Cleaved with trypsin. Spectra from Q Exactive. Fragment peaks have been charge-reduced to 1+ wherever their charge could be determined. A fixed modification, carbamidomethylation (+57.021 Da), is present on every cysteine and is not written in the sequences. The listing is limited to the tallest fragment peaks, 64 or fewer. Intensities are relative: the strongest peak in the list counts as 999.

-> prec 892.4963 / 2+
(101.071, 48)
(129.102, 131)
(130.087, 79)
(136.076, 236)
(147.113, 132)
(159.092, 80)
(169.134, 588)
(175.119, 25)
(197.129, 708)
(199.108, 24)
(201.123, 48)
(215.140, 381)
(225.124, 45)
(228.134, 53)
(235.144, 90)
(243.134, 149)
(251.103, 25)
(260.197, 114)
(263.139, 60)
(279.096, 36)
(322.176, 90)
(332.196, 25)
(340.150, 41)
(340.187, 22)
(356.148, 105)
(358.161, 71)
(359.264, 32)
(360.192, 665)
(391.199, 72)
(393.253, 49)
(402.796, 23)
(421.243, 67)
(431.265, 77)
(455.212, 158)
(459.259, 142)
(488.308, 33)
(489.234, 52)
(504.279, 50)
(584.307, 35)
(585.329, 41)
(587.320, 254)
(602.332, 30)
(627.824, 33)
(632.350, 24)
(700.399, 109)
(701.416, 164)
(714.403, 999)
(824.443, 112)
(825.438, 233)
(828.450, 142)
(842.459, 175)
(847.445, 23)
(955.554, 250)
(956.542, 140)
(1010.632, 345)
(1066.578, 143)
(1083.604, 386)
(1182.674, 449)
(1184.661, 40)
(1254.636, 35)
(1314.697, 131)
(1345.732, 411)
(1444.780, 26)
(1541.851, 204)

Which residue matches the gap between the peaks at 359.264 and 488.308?
Measured gap 129.044 versus residue mass 129.043: a match to glutamate (E).

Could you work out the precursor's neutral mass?
1782.978 Da, where the mass equals 2 times (m/z − 1.00728).

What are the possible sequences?
#1 EIPVYVQLQPEEVLK | firm

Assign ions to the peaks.
imm(Q) 101.071, y1-H2O 129.102, y1-NH3 130.087, imm(Y) 136.076, y1 147.113, int(PV-CO) 169.134, int(PV) 197.129, a2 215.140, b2-H2O 225.124, int(VQ) 228.134, int(VY-CO) 235.144, b2 243.134, y2 260.197, int(VY) 263.139, b3-H2O 322.176, int(EEV-H2O) 340.150, b3 340.187, int(PEE) 356.148, int(EEV) 358.161, y3 359.264, int(PVY) 360.192, int(YVQ) 391.199, b4-H2O 421.243, int(PEEV) 455.212, int(PVYV) 459.259, y4 488.308, int(YVQL) 504.279, b5-H2O 584.307, int(PVYVQ) 587.320, int(PVYVQL) 700.399, y6 714.403, y7-H2O 824.443, y7-NH3 825.438, y7 842.459, y8 955.554, y9-NH3 1066.578, y9 1083.604, y10 1182.674, y11 1345.732, y13 1541.851

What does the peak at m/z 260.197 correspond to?
m/z: 260.197 | Ion: y2 | Description: the last 2 residues (LK), charge 1+

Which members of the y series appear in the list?
y1, y2, y3, y4, y6, y7, y8, y9, y10, y11 and y13.